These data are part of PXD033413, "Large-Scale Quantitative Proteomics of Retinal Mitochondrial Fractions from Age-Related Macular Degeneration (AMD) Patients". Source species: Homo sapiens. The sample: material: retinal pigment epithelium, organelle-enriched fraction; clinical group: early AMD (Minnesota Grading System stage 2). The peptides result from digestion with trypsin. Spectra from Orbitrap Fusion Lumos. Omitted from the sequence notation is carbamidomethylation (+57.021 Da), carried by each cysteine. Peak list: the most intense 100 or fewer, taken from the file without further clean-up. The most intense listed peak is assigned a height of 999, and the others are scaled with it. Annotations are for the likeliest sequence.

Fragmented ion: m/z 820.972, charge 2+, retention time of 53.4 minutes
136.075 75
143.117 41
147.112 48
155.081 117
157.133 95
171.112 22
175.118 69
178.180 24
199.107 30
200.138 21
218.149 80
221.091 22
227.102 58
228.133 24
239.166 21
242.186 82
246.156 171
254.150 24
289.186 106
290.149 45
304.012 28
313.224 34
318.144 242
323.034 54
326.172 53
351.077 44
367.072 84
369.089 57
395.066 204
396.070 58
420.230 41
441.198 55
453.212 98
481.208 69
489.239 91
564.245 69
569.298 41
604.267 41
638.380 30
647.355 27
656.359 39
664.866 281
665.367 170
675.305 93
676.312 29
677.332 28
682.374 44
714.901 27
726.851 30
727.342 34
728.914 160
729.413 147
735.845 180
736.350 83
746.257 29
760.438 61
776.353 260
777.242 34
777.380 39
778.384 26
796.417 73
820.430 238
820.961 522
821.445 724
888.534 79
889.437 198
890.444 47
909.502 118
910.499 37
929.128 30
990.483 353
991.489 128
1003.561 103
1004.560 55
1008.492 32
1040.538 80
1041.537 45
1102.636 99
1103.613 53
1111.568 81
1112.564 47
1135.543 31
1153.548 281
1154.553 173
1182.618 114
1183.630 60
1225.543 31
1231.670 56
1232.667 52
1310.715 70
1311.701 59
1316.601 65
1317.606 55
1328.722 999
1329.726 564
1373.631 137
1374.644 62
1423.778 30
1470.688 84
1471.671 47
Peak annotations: 147.112 y1, 218.149 y2, 289.186 y3, 420.230 y4, 647.355 y6, 760.438 y7, 888.534 y8, 1003.561 y9, 1102.636 y10, 1231.670 y11, 1328.722 y12, 664.866 y12^2, 728.914 y13^2, 313.224 b3, 200.138 y2-H2O, 1310.715 y12-H2O, 1311.701 y12-NH3, 157.133 a2, 326.172 internal PEV, 441.198 internal PEVD, 682.374 internal PEVDKL, 665.367 y12^2 M+1, 729.413 y13^2 M+1, 1004.560 y9 M+1, 1232.667 y11 M+1, 1329.726 y12 M+1
Proposed peptide: ALKPEVDKLNIMAAK, very high, 99%
Mods: none
Formula: C73H129N19O21S
Calculated monoisotopic mass: 1639.9331 Da
Protein match: Catenin alpha-1 (CTNNA1, P35221)
Location: 179-193
Stretches of unproven order: A1-L2, N10-I11
Likely co-fragmented peptide: VAPGYYTLTADQDAR/2 at m/z 820.90, with 171.112 b2, 175.118 y1, 246.156 y2, 489.239 y4, 604.267 y5, 675.305 y6, 776.353 y7, 889.437 y8, 990.483 y9, 1153.548 y10, 1373.631 y12, 1470.688 y13